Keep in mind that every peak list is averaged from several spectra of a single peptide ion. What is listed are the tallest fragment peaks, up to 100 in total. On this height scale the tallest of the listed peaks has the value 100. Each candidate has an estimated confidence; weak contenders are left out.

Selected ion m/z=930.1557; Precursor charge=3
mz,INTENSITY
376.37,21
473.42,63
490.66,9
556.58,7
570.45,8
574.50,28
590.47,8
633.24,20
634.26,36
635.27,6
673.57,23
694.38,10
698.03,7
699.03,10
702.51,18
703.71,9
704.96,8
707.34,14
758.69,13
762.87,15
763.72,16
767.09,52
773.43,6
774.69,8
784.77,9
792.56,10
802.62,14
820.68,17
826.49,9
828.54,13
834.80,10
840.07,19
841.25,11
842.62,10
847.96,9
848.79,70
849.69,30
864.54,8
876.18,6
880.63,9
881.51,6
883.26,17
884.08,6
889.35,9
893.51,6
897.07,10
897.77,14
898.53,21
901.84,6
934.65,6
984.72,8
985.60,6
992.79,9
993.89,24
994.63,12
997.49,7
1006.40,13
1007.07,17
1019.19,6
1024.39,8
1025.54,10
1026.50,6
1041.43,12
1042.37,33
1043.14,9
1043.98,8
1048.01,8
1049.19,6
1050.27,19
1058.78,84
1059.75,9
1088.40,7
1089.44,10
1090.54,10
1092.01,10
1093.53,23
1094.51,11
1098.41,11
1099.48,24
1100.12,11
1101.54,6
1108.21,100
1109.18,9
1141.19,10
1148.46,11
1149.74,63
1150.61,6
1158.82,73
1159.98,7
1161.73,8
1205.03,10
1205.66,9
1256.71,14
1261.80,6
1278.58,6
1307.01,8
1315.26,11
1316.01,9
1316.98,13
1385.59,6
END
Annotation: 376.37 (y(1) +K[+229.1629]), 473.42 (y(2) +P), 574.50 (y(3) +T), 673.57 (y(4) +V), 802.62 (y(5) +E), 1093.53 (y(7) +C[+57.0215]M), 1256.71 (y(8) +Y), 570.45 (b(3) +[+229.1629]-ILN), 820.68 (b(5) +HL), 1161.73 (b(8) +INN), 702.51 (b(10)++ +QN), 767.09 (b(11)++ +E), 848.79 (b(12)++ +Y), 1058.78 (b(15)++ +C[+57.0215]ME), 1108.21 (b(16)++ +V), 1158.82 (b(17)++ +T), 1149.74 (b(17)-H2O++), 1094.51 (y(7) M+1)
Proposed peptides:
1. [+229.1629]-ILNHLINNQNEYC[+57.0215]MEVTPK[+229.1629] (confidence 0.99)
Modified residues: a TMT 6/10/11-plex tag on the N-terminus, carbamidomethylation on C13 and a TMT 6/10/11-plex tag on K19
Calculated mass: 2787.4454 Da
Explained intensity: 43%
Bond coverage: 11 of 18

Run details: Taxon: Zea mays. Which fragmentation method? CID. Expect fragment mass errors of up to 0.5 m/z.